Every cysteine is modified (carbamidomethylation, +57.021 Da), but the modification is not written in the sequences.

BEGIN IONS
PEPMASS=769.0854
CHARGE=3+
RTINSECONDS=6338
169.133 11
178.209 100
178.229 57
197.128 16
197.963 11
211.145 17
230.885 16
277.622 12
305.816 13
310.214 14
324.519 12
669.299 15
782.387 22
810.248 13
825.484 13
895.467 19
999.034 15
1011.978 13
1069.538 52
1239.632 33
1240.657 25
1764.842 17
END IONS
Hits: {"LPVLAGCLK(gg)GLSSLLCNFTK": "90%"}
Theoretical neutral mass: 2304.2334 Da
Bond coverage: 7 of 19
Protein: DNA-dependent protein kinase catalytic subunit (PRKDC, P78527)
Protein positions: 217-236
Protein's organism: Homo sapiens
Observed mass: 2304.234 Da
Order taken from the database: L1-P2, L4-K9, G10-L11, C16-K20
Peak labels:
211.145 b_2
310.214 b_3
669.299 y_5
782.387 y_6
895.467 y_7
1069.538 y_9
1239.632 y_11

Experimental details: The analysed material came from Homo sapiens. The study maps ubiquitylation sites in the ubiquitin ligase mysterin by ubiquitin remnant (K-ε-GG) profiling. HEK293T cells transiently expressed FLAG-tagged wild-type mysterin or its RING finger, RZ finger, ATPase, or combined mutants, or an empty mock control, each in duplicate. Experimental condition: strain: HEK293T; material: cells; extract: K-ε-GG ubiquitin remnant peptide enrichment. Digestion: trypsin. For these measurements the instrument was Orbitrap Fusion Lumos and fragmentation was done by HCD.